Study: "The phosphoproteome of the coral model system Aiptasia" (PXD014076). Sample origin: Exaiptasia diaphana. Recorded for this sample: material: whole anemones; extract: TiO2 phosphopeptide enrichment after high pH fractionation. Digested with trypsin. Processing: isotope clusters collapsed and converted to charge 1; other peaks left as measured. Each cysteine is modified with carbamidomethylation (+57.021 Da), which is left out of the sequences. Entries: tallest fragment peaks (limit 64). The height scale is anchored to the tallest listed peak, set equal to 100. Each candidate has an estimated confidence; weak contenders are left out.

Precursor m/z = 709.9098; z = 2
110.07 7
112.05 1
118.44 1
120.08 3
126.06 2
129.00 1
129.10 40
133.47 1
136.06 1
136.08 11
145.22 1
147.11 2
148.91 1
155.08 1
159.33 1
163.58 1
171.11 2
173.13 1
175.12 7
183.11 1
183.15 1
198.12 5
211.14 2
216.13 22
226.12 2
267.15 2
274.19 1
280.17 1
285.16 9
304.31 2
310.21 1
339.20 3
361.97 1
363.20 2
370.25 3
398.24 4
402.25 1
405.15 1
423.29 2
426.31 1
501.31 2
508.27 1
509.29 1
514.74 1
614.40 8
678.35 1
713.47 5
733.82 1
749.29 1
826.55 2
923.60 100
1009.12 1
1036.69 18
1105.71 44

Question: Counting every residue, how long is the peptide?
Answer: 12 residues.

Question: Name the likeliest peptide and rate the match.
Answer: SKS[Phospho]LPLVLVQVR
Reliability: very high, 98%

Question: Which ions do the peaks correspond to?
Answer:
ion	m/z
y1 +R	175.12
y2 +V	274.19
y3 +Q	402.25
y4 +V	501.31
y5 +L	614.40
y6 +V	713.47
y7 +L	826.55
y8 +P	923.60
y9 +L	1036.69
b2 +SK	216.13
b9^2	509.29
y10-H3PO4	1105.71
b2-H2O	198.12
b3-H3PO4	285.16
b4-H3PO4	398.24
int(LP-CO)	183.15
int(LP)	211.14
int(PLV)	310.21
int(LPLV)	423.29